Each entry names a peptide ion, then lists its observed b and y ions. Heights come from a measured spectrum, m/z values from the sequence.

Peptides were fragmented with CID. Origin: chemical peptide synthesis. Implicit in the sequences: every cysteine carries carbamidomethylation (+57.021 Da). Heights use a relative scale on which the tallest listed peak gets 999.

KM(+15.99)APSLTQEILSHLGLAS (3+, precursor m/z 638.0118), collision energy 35
460.277   10 = y5
501.750   30 = b9 2+
558.292   40 = b10 2+
597.336   30 = y6
614.834   60 = b11 2+
658.350   20 = b12 2+
684.367   20 = y7
726.879   40 = b13 2+
783.430   110 = y15 2+
797.452   20 = y8
811.932   230 = b15 2+
868.474   999 = b16 2+
892.467   20 = y17 2+
903.993   130 = b17 2+

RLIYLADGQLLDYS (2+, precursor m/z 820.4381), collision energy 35
269.113   70 = y2
270.192   10 = b2
383.277   110 = b3
384.140   60 = y3
497.224   60 = y4
515.788   60 = b9 2+
546.340   130 = b4
572.330   290 = b10 2+
610.308   80 = y5
659.424   260 = b5
686.385   889 = b12 2+
730.461   300 = b6
738.367   20 = y6
767.917   999 = b13 2+
795.388   70 = y7
845.488   200 = b7
902.509   30 = b8
910.415   90 = y8
981.452   130 = y9
1030.568   350 = b9
1094.536   80 = y10
1143.652   370 = b10
1256.736   490 = b11
1257.600   350 = y11
1370.684   10 = y12
1371.763   310 = b12

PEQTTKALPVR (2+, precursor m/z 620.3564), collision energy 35
175.119   30 = y1
227.103   151 = b2
274.187   20 = y2
342.232   20 = y6 2+
355.161   333 = b3
371.240   646 = y3
392.756   20 = y7 2+
443.279   40 = y8 2+
456.209   141 = b4
484.324   545 = y4
507.309   908 = y9 2+
533.301   20 = b10 2+
555.361   999 = y5
557.257   131 = b5
571.830   504 = y10 2+
683.456   616 = y6
685.352   192 = b6
756.389   222 = b7
784.504   555 = y7
869.473   444 = b8
885.552   565 = y8
966.525   20 = b9
1013.610   343 = y9
1065.594   192 = b10
1142.653   40 = y10

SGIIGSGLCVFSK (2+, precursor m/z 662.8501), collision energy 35
234.145   60 = y2
258.145   240 = b3
371.229   170 = b4
381.213   200 = y3
428.250   80 = b5
480.282   100 = y4
515.282   70 = b6
534.281   460 = y10 2+
572.304   30 = b7
590.823   90 = y11 2+
619.334   10 = y12 2+
640.312   240 = y5
685.388   70 = b8
753.396   110 = y6
810.418   310 = y7
845.419   50 = b9
897.450   300 = y8
944.487   140 = b10
954.471   999 = y9
1067.555   280 = y10
1091.555   120 = b11
1178.587   50 = b12

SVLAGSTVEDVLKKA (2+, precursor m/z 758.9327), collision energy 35
218.150   30 = y2
300.192   190 = b3
346.245   80 = y3
371.229   70 = b4
428.250   30 = b5
459.329   100 = y4
501.795   50 = y9 2+
515.282   50 = b6
545.311   50 = y10 2+
558.397   150 = y5
573.822   150 = y11 2+
609.340   420 = y12 2+
616.330   130 = b7
650.361   120 = b13 2+
665.882   889 = y13 2+
673.424   170 = y6
714.409   749 = b14 2+
715.398   999 = b8
802.467   160 = y7
844.441   60 = b9
901.535   230 = y8
959.468   90 = b10
1002.583   190 = y9
1058.536   120 = b11
1089.615   190 = y10
1146.636   500 = y11
1171.620   60 = b12
1217.674   410 = y12
1299.715   70 = b13
1330.758   100 = y13

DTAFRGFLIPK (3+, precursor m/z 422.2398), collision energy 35
217.082   110 = b2
244.166   20 = y2
357.250   30 = y3
415.766   10 = y7 2+
470.334   50 = y4
489.300   200 = y8 2+
524.819   999 = y9 2+
575.343   10 = y10 2+
674.424   10 = y6

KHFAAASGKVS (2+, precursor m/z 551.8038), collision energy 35
205.118   30 = y2
266.161   50 = b2
333.213   10 = y3
385.701   20 = b8 2+
390.235   20 = y4
413.230   60 = b3
449.748   290 = b9 2+
477.267   50 = y5
484.267   40 = b4
487.756   999 = y10 2+
499.283   829 = b10 2+
619.341   50 = y7
626.341   40 = b6
690.378   90 = y8
713.373   40 = b7
770.394   60 = b8
837.446   190 = y9
898.489   90 = b9
974.505   190 = y10

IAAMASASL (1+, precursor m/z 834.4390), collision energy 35
256.166   30 = b3
290.171   20 = y3
377.203   30 = y4
387.206   40 = b4
448.240   60 = y5
458.243   150 = b5
545.275   200 = b6
579.281   130 = y6
616.312   999 = b7
650.318   160 = y7
703.344   819 = b8
721.355   70 = y8

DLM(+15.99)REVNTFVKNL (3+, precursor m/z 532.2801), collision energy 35
229.118   150 = b2
246.145   60 = y2
361.216   100 = y6 2+
374.240   230 = y3
376.154   40 = b3
380.687   20 = b6 2+
418.237   160 = y7 2+
467.771   90 = y8 2+
473.308   999 = y4
488.232   989 = b8 2+
532.255   30 = b4
561.766   410 = b9 2+
610.343   100 = y10 2+
611.300   180 = b10 2+
620.377   579 = y5
661.297   220 = b5
675.348   609 = b11 2+
683.861   460 = y11 2+
721.424   240 = y6
732.369   769 = b12 2+
760.366   380 = b6
835.467   240 = y7
874.409   240 = b7
975.456   70 = b8
1122.525   10 = b9
1221.593   30 = b10

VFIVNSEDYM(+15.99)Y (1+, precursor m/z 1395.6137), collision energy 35
459.297   50 = b4
492.180   80 = y3
573.340   80 = b5
607.207   50 = y4
660.372   60 = b6
736.249   60 = y5
789.414   150 = b7
823.281   270 = y6
904.441   430 = b8
937.324   609 = y7
1036.393   360 = y8
1067.504   759 = b9
1149.477   190 = y9
1214.540   999 = b10
1296.545   40 = y10

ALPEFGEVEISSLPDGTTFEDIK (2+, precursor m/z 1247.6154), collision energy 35
504.266   10 = y4
651.335   20 = y5
744.356   20 = b7
752.383   30 = y6
843.425   60 = b8
910.452   90 = y8
972.467   100 = b9
1025.479   40 = y9
1042.507   20 = y19 2+
1085.551   150 = b10
1122.531   999 = y10
1155.555   410 = y21 2+
1172.583   80 = b11
1235.615   100 = y11
1259.615   20 = b12
1322.647   150 = y12
1372.699   150 = b13
1409.679   300 = y13
1522.764   90 = y14
1651.806   100 = y15
1742.848   10 = b17
1750.875   30 = y16
1936.939   30 = y18

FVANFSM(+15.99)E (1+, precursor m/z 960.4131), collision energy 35
295.096   120 = y2
318.181   30 = b3
382.128   270 = y3
432.224   100 = b4
529.196   350 = y4
579.293   659 = b5
643.239   559 = y5
666.325   180 = b6
714.276   999 = y6
813.360   450 = b7